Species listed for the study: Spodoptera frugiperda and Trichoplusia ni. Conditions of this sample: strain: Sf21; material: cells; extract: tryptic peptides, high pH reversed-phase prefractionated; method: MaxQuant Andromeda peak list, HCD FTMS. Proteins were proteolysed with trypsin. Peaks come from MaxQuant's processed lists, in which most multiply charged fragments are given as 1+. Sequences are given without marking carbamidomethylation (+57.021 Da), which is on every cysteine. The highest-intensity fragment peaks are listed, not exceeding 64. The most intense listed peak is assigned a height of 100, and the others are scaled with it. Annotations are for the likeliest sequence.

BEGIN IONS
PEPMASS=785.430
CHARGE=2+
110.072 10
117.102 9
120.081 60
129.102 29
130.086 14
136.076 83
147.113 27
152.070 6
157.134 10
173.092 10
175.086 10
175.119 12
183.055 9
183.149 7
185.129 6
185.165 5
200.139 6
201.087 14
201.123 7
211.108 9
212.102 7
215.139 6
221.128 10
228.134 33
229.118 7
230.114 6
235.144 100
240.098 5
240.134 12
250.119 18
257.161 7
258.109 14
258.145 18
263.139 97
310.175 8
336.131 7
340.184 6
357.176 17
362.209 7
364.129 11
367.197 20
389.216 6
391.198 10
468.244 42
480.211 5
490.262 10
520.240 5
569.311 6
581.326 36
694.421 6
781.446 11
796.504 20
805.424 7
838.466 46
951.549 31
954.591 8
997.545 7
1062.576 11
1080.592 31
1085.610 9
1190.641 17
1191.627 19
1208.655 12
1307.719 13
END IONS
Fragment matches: 147.113: y1 +K, 310.175: y2 +Y, 367.197: y3 +G, 468.244: y4 +T, 581.326: y5 +L, 781.446: y7 +SI, 838.466: y8 +G, 951.549: y9 +L, 1080.592: y10 +E, 1208.655: y11 +Q, 1307.719: y12 +V, 263.139: b2 +VY, 362.209: b3 +V, 490.262: b4 +Q, 129.102: y1-H2O, 130.086: y1-NH3, 1062.576: y10-H2O, 1190.641: y11-H2O, 1191.627: y11-NH3, 235.144: a2, 200.139: int. VQ-CO, 201.123: int. SI, 215.139: int. LT, 228.134: int. VQ, 230.114: int. QE-CO, 240.098: int. QE-H2O, 240.134: int. LGS-H2O, 258.109: int. QE, 258.145: int. LGS, 357.176: int. VQE, 391.198: int. YVQ, 520.240: int. YVQE, 136.076: Imm-Y
Proposed peptide: VYVQELGSILTGYK
Estimated confidence: high
Mods: none
Chemical formula: C73H116N16O22
Calculated monoisotopic mass: 1568.8450 Da
Intensity explained: 71%
Bonds covered: 11 of 13
Source protein: Guanine nucleotide exchange factor DBS isoform X1 (LOC118272332, A0A9R0D8N6)
Position in protein: 595-608
Measured neutral mass: 1568.845 Da